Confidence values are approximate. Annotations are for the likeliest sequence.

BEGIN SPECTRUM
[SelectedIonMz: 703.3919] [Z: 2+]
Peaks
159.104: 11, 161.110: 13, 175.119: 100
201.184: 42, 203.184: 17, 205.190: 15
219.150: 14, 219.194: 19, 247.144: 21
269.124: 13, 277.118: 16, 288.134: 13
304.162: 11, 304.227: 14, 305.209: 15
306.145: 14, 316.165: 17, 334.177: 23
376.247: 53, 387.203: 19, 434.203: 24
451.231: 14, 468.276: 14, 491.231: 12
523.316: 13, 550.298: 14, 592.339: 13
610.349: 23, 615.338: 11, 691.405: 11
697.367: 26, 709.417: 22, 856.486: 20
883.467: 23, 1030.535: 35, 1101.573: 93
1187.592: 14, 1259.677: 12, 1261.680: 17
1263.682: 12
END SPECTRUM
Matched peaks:
175.119	y1
376.247	b1
1030.535	y8
697.367	y5
434.203	y3-NH3
883.467	y7
610.349	b3
334.177	int FSV
709.417	b4
247.144	int VF
856.486	b5
316.165	int FSV-H2O
277.118	int FE
219.150	int VF-CO
451.231	y3
550.298	y4
523.316	b2
592.339	b3-H2O
691.405	b4-H2O
304.162	y2
Possible identities:
  [iTRAQ8plex]-AFSVFVFER | 99%
Formula: C61[13C]7H100N15[15N]O16
Calculated monoisotopic mass: 1404.7708 Da
Mass error: -1.1 ppm
Intensity explained: 56%
Source protein: Isopentenyl-diphosphate Delta-isomerase (PTTT1_LOCUS10168, A0A8J9S107)
Residues: 61-69

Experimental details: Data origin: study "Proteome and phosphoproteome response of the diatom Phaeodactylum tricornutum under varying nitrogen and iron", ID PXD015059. Organism: Phaeodactylum tricornutum. The sample: material: cells. Cleaved with trypsin. Mass spectrometer used: LTQ Orbitrap Velos.